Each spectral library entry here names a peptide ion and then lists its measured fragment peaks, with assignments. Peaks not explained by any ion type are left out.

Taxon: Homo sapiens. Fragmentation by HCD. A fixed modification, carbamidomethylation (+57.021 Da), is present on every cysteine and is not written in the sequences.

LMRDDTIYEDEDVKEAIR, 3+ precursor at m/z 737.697
136.077 596 Y immonium
175.121 342 y1
185.131 58 AI internal
197.131 122 TI-H2O internal
215.141 791 TI internal
293.117 168 YE internal
308.696 158 y5++
358.231 313 y6++
359.243 213 y3
408.145 99 YED internal
415.744 137 y7++
471.261 214 y4-NH3
480.266 214 y8++
488.289 666 y4
537.783 217 y9++
602.302 131 y10++
616.388 574 y5
631.292 225 b5
683.834 292 y11++
714.333 113 b6-H2O
715.456 315 y6
731.696 152 parent-H2O+++
732.031 244 parent-NH3+++
732.347 638 b6
817.429 202 a7
830.481 356 y7
845.430 999 b7
959.521 257 y8
1008.493 379 b8
1074.560 473 y9
1137.530 206 b9
1203.601 269 y10
1252.565 313 b10
1366.662 148 y11
1496.641 308 b12
Reliability: high, 99%